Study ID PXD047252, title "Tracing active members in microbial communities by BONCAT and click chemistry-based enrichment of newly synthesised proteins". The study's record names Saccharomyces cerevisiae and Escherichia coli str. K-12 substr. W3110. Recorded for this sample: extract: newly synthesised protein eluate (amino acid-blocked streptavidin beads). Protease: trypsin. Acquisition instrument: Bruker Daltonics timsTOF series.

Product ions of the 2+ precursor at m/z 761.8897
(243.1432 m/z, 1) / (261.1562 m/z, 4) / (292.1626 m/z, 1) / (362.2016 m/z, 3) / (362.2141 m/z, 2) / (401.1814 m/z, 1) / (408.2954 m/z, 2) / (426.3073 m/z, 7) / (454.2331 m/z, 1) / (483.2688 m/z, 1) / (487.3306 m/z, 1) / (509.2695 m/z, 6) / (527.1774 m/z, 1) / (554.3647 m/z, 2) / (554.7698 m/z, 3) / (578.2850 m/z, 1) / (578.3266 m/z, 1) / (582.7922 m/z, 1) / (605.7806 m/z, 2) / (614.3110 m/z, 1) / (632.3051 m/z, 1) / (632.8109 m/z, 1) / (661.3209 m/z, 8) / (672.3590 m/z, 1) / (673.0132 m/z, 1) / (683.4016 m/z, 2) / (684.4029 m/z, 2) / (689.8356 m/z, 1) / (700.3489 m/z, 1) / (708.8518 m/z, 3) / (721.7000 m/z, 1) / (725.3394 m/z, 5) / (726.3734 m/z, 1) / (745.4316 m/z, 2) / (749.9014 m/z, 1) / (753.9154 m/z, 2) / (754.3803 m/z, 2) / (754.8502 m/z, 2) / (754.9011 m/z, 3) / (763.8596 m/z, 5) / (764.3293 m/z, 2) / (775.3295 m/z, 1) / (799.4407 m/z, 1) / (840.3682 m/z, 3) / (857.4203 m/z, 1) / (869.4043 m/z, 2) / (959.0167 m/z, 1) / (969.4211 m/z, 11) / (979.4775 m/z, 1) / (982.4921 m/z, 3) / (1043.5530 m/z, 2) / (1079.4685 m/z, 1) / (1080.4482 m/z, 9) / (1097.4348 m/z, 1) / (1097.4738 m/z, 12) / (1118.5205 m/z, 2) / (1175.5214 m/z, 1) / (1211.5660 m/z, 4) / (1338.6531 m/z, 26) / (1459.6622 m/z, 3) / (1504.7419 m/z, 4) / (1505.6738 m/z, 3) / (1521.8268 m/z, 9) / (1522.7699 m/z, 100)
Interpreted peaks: 243.1432 (y2-18), 261.1562 (y2), 362.2016 (y3), 408.2954 (b4-18), 426.3073 (b4), 509.2695 (y4), 554.3647 (b5), 578.2850 (y5-18), 605.7806 (y10^2), 661.3209 (y11-17^2), 683.4016 (b6), 725.3394 (y6), 726.3734 (y12^2), 840.3682 (y7), 969.4211 (y8), 1079.4685 (y9-18), 1080.4482 (y9-17), 1097.4738 (y9), 1338.6531 (y11), 1522.7699 (parent)
Sequence: ALKLQEDESFTNK, firm
Modified residues: none; Intensity explained: 70%; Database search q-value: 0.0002; Measured neutral mass: 1521.765 Da